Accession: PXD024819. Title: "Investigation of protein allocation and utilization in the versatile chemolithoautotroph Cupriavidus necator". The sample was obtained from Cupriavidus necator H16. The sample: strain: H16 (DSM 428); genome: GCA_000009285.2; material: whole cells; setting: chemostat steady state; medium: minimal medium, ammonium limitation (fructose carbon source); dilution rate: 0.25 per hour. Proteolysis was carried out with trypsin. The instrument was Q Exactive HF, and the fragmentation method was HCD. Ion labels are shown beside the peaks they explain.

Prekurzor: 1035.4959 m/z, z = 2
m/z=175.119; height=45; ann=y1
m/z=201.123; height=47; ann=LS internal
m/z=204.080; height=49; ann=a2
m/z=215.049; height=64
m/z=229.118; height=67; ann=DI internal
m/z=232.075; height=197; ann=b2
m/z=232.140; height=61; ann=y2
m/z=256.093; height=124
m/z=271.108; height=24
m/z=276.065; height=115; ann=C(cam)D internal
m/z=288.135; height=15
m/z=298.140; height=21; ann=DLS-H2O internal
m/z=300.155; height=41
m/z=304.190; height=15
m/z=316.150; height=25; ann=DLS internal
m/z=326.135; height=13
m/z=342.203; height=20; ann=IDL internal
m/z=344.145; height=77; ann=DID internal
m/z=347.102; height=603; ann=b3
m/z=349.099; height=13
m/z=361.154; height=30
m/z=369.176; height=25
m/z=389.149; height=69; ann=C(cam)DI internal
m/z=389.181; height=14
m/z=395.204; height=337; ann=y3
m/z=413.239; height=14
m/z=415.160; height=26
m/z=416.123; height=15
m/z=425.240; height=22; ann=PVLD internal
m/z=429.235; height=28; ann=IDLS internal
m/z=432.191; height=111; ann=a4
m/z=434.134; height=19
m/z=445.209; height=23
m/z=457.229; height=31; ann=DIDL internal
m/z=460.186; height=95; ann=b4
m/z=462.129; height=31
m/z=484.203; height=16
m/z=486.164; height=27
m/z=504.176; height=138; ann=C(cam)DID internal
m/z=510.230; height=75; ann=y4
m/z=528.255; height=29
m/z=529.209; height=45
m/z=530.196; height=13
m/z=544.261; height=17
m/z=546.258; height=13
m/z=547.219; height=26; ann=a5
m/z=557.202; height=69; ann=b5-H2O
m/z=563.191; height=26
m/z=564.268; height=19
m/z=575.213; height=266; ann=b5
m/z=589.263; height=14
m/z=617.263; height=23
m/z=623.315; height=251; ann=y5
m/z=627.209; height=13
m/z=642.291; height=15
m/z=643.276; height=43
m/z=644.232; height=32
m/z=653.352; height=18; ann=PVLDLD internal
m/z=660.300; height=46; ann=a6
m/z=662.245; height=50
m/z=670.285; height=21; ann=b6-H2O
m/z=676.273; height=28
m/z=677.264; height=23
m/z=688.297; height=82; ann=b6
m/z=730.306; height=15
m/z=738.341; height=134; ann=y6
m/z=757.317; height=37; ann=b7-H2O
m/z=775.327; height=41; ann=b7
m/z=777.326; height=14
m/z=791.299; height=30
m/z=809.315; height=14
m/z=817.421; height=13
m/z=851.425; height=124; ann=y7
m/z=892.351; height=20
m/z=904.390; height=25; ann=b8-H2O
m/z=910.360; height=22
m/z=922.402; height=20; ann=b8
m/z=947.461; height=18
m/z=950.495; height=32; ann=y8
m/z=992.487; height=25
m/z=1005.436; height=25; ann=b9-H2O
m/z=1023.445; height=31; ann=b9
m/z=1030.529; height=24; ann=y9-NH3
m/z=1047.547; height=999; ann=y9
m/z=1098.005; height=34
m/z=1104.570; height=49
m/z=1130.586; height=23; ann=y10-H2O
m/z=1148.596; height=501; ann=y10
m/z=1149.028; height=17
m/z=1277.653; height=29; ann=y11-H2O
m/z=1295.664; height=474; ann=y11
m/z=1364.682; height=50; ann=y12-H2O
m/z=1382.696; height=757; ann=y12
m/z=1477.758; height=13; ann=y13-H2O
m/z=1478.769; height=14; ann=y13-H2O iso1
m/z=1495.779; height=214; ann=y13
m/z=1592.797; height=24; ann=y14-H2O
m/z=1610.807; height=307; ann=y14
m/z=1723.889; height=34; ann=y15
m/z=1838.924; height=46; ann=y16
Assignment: AC(cam)DIDLSFTPVLDLDYGR
Match confidence: confident
Alternatives: none found
Molecular formula: C91H140N22O31S | Monoisotopic mass: 2068.9776 Da | Matched intensity: 85% | Cleavages seen: 16 of 17 | Protein match: Beta-hexosaminidase (nagZ, Q0K8N8) | Residues: 121-138 | Species: Cupriavidus necator | Residues whose order the peaks leave open: A1-C2